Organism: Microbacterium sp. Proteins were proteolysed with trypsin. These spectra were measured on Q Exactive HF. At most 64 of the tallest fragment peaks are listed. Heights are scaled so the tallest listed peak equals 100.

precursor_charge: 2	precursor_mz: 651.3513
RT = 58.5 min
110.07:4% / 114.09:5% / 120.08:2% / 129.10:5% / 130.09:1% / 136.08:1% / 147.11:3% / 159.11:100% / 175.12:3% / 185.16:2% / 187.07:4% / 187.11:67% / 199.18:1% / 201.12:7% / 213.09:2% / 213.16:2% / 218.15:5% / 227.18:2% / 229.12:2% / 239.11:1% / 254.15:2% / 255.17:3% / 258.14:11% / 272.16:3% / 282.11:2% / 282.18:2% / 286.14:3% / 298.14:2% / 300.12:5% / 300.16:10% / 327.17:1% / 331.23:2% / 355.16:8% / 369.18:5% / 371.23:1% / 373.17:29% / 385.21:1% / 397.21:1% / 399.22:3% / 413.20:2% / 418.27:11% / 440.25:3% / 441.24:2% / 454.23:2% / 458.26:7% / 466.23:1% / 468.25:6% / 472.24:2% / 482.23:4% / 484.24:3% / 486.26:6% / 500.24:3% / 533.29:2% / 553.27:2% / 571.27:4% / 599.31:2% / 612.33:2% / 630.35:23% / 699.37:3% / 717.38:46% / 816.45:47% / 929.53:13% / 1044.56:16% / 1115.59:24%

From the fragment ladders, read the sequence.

The precursor appears at m/z 651.3513 with charge 2+; its neutral mass is 1300.688 Da.

From a start of water plus a proton (19.018), the y ions read from the C-terminal end:
y1 147.11: +128.09 = K
y2 218.15: +71.04 = A
y3 331.23: +113.08 = L/I
y4 418.27: +87.04 = S
y5 533.29: +115.02 = D
y6 630.35: +97.06 = P
y7 717.38: +87.03 = S
y8 816.45: +99.07 = V
y9 929.53: +113.08 = L/I
y10 1044.56: +115.03 = D
y11 1115.59: +71.03 = A
Gap from the last y ion to MH+: 186.11 = maybe S + V; order not shown

b ladder as read from the N-terminus, with a proton (1.007) as the base:
b2 187.11: +186.10 = maybe S + V; order not shown
b3 258.14: +71.03 = A
b4 373.17: +115.03 = D
b5 486.26: +113.09 = L/I

That gives <gap 186.10>ADLVSPDSLAK; these steps do not settle the rest. L stands for leucine or isoleucine, which have the same mass.

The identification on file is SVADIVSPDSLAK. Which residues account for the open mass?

186.10: SV, 186.100 by calculation
The peptide's calculated mass is 1300.687 Da.

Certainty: very strong
Ion assignments: 129.10 y(1)-18, 130.09 y(1)-17, 147.11 y(1), 159.11 a(2), 185.16 internal IV-28, 187.07 internal AD, 187.11 b(2), 201.12 y(2)-17, 213.09 internal PD, 213.16 internal IV, 218.15 y(2), 229.12 internal DI, 254.15 internal SLA-18, 258.14 b(3), 272.16 internal SLA, 282.11 internal SPD-18, 286.14 internal VAD, 300.12 internal SPD, 300.16 internal ADI, 331.23 y(3), 355.16 b(4)-18, 373.17 b(4), 399.22 internal VADI, 413.20 internal PDSL, 418.27 y(4), 458.26 a(5), 468.25 b(5)-18, 484.24 internal PDSLA, 486.26 b(5), 533.29 y(5), 612.33 y(6)-18, 630.35 y(6), 699.37 y(7)-18, 717.38 y(7), 816.45 y(8), 929.53 y(9), 1044.56 y(10), 1115.59 y(11)